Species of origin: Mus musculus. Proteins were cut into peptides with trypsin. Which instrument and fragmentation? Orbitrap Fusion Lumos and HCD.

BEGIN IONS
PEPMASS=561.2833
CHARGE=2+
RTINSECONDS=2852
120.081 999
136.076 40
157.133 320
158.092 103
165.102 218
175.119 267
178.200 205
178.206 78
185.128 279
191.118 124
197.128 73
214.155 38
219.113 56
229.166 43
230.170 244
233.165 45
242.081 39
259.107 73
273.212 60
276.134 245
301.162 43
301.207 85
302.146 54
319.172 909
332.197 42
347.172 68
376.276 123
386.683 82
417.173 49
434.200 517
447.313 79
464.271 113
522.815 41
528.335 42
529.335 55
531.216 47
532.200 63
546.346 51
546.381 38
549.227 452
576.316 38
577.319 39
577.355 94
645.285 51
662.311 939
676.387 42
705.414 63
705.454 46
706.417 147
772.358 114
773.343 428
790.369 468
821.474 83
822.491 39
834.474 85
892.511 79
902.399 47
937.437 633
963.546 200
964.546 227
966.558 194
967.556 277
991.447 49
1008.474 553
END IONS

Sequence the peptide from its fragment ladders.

A neutral mass of 1120.552 Da follows from the precursor at m/z 561.2833 with charge 2+.

Here is the y series, read from the C-terminus and starting from water plus a proton (19.018):
y1 175.119: +156.101 = R
y3 319.172: +144.053 = perhaps G + S (order unknown)
y4 434.200: +115.028 = D
y5 549.227: +115.027 = D
y6 662.311: +113.084 = L/I
y7 790.369: +128.058 = Q
y8 937.437: +147.068 = F
y9 1008.474: +71.037 = A
Gap from the last y ion to MH+: 113.09 = L/I

b series read N-terminus first; origin at a proton (1.007):
b2 185.128: +184.121 = perhaps A + L/I (order unknown)
b3 332.197: +147.069 = F

Sequence with mass gaps: LAFQLDD[gap 144.053]R. L stands for leucine or isoleucine, which have the same mass.

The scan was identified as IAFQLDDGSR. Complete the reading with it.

144.053: GS, 144.053 by calculation
Total: 1120.551 Da calculated, 1120.552 Da from the precursor.

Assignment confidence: 0.99
Peaks accounted for:
  175.119 y1
  319.172 y3
  434.200 y4
  549.227 y5
  662.311 y6
  790.369 y7
  937.437 y8
  1008.474 y9
  185.128 b2
  332.197 b3
  158.092 y1-NH3
  301.162 y3-H2O
  302.146 y3-NH3
  417.173 y4-NH3
  531.216 y5-H2O
  532.200 y5-NH3
  645.285 y6-NH3
  772.358 y7-H2O
  773.343 y7-NH3
  386.683 y7-H2O++
  991.447 y9-NH3
  157.133 a2
  191.118 AF-CO internal
  219.113 AF internal
  276.134 FQ internal
  347.172 AFQ internal
  120.081 Imm-F